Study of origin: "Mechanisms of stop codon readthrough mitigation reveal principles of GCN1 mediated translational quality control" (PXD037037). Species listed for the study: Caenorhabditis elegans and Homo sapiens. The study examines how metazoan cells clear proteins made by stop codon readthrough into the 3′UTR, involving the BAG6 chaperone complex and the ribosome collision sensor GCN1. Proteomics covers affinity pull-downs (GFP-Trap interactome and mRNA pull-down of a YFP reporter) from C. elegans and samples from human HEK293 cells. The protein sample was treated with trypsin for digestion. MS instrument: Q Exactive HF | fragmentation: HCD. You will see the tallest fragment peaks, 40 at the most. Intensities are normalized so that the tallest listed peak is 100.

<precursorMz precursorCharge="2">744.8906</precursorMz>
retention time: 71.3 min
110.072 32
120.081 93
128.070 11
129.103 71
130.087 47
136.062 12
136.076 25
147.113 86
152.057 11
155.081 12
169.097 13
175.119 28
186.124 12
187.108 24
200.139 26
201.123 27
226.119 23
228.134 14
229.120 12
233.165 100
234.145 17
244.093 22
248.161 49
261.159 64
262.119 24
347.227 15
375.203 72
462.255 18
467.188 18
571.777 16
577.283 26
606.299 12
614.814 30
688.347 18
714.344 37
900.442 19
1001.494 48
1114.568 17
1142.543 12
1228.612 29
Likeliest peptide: LFNLTK[Carboxymethyl]HDDVTK
Estimated confidence: 0.75
Annotation: 147.11 (y1), 248.16 (y2), 347.23 (y3), 462.26 (y4), 577.28 (y5), 714.34 (y6), 900.44 (y7), 1001.49 (y8), 1114.57 (y9), 1228.61 (y10), 614.81 (y10++), 688.35 (y11++), 261.16 (b2), 375.20 (b3), 1142.54 (b9), 571.78 (b9++), 129.10 (y1-H2O), 130.09 (y1-NH3), 606.30 (y10-NH3++), 233.17 (a2), 200.14 (internal NL-CO), 201.12 (internal VT), 228.13 (internal NL), 262.12 (internal FN), 467.19 (internal HDDV), 110.07 (H immonium), 120.08 (F immonium)